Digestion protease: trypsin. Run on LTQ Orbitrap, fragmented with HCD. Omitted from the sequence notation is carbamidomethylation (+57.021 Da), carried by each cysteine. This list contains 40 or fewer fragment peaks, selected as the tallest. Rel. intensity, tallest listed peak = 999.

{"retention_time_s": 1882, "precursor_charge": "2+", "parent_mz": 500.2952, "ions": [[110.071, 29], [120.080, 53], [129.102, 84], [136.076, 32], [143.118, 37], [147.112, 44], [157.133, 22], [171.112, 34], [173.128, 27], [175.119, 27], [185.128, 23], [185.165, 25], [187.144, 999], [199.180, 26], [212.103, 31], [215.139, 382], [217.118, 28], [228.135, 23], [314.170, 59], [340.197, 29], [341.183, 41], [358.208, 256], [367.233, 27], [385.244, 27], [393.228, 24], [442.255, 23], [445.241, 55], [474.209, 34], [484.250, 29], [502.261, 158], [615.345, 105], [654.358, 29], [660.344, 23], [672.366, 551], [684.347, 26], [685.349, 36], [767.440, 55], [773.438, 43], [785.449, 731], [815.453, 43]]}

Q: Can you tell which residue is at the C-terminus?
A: Lysine (K)

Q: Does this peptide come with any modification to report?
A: Nope.

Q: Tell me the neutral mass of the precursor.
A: A neutral mass of 998.576 Da follows from (m/z − 1.00728) × 2.

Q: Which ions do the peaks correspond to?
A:
147.112	y1
358.208	y3
445.241	y4
502.261	y5
615.345	y6
672.366	y7
785.449	y8
393.228	y8^2
215.139	b2
385.244	b4
129.102	y1-18
340.197	y3-18
341.183	y3-17
484.250	y5-18
654.358	y7-18
767.440	y8-18
367.233	b4-18
187.144	a2
143.118	internal IG-28
171.112	internal IG
212.103	internal PN
228.135	internal GLG

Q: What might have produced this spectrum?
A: TIIGLGSPNK (0.99)

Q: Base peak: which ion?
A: Assignment for m/z 187.144: a2, i.e. the first 2 residues (TI), charge 1+, minus CO.

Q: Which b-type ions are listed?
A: b2 and b4.

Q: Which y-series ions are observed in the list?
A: y1, y3, y4, y5, y6, y7 and y8.